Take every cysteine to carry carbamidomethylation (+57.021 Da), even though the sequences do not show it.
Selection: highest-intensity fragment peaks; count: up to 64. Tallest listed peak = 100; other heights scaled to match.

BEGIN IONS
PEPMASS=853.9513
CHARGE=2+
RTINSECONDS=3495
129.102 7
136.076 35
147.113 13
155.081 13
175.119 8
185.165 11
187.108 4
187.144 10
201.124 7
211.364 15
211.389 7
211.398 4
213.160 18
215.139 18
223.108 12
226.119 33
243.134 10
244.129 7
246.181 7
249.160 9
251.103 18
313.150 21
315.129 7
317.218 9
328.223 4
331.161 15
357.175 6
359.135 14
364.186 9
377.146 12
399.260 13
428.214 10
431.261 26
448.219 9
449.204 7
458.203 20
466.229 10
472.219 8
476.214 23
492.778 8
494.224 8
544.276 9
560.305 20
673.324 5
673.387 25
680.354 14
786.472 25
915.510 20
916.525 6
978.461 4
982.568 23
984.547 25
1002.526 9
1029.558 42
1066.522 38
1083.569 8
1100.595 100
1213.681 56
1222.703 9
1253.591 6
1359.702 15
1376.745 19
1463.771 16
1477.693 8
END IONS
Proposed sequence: GSVSYIANELLENAVK - confident
Modifications: none
Calculated mass: 1705.8887 Da
Mass error: -0.4 ppm
Cleavages seen: 13 of 15
Measured neutral mass: 1705.888 Da
Peak identities: y10 = 1100.60; y11 = 1213.68; y9 = 1029.56; immonium Y = 136.08; b3-H2O = 226.12; y4 = 431.26; y6 = 673.39; y7 = 786.47; b5-H2O = 476.21; b4-H2O = 313.15; y5 = 560.31; y8 = 915.51; y12 = 1376.75; int(EL-CO) = 215.14; int(SY) = 251.10; y13 = 1463.77; b4 = 331.16; y1 = 147.11; int(SY-CO) = 223.11; int(EL) = 243.13; a5 = 466.23; int(IANE) = 428.21; y3 = 317.22; int(SYI) = 364.19; y10-NH3 = 1083.57; b5 = 494.22; y1-H2O = 129.10; int(ANE) = 315.13; y2 = 246.18; b3 = 244.13; int(NEL) = 357.18; int(SV) = 187.11

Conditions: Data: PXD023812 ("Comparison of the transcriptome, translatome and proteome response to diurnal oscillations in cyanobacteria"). Sampled organism(s): Synechocystis sp. PCC 6803 substr. GT-I. Sample conditions: strain: PCC 6803 substrain GT-I; material: cells; medium: BG-11; setting: turbidostat photobioreactor, artificial day-night light regime, 7% CO2. Proteins were subjected to digestion with trypsin. The fragmentation method was HCD, and the measurements were made on Q Exactive HF.